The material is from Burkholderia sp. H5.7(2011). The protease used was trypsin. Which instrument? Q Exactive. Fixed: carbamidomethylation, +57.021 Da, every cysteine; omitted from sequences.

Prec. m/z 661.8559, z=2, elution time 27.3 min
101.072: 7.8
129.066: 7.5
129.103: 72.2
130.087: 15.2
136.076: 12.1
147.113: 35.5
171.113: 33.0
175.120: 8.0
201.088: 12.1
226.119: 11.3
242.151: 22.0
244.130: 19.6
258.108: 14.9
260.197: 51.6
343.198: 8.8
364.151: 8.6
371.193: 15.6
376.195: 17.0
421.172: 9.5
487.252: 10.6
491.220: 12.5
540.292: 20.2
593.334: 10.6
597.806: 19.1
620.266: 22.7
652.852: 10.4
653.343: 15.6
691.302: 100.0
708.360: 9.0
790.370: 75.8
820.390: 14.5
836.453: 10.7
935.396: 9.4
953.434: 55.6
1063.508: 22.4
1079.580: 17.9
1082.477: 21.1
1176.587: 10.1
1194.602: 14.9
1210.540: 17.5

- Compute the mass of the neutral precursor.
  In daltons, 1321.697, from (m/z − 1.00728) × 2.

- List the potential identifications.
  * KDSGVKDFADLK - 99%

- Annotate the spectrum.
  - y(1), 147.11
- y(2), 260.20
- y(5), 593.33
- y(6), 708.36
- y(7), 836.45
- y(10), 1079.58
- y(10)(2+), 540.29
- y(11), 1194.60
- y(11)(2+), 597.81
- b(2), 244.13
- b(5), 487.25
- b(10), 1063.51
- b(11), 1176.59
- y(1)-H2O, 129.10
- y(1)-NH3, 130.09
- b(2)-H2O, 226.12
- precursor-H2O(2+), 652.85
- precursor-NH3(2+), 653.34
- internal VKD, 343.20
Probably mixed in: LGAEYVAEDNSR (2+), giving b(2) 171.11, y(1) 175.12, b(3) 242.15, b(4) 371.19, y(3) 376.20, y(4) 491.22, y(5) 620.27, y(6) 691.30, y(7) 790.37, y(8) 953.43, y(9) 1082.48, y(11) 1210.54